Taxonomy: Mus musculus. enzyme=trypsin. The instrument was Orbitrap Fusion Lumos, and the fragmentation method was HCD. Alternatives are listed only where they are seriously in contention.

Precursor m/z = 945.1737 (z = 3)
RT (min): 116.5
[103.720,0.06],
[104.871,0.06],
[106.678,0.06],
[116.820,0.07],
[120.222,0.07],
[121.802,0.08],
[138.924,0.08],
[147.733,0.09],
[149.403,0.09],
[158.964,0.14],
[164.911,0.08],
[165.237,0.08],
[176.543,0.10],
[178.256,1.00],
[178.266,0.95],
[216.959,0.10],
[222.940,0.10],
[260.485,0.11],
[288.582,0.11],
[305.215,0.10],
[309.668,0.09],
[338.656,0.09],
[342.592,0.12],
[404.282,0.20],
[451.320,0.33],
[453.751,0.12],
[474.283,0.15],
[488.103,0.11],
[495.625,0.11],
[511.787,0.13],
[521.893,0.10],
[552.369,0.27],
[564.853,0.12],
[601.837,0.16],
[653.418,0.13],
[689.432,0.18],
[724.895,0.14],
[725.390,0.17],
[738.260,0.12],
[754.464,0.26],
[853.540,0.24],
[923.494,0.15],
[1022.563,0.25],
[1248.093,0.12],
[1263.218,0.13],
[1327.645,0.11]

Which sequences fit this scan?
(tmtpro)-VVWSM(ox)VAENLEEC(cam)IVTTTK(tmtpro), confident

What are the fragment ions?
305.22 = whole tag; 404.28 = b1; 451.32 = y1; 552.37 = y2; 653.42 = y3; 689.43 = b3; 754.46 = y4; 853.54 = y5; 923.49 = b5; 1022.56 = b6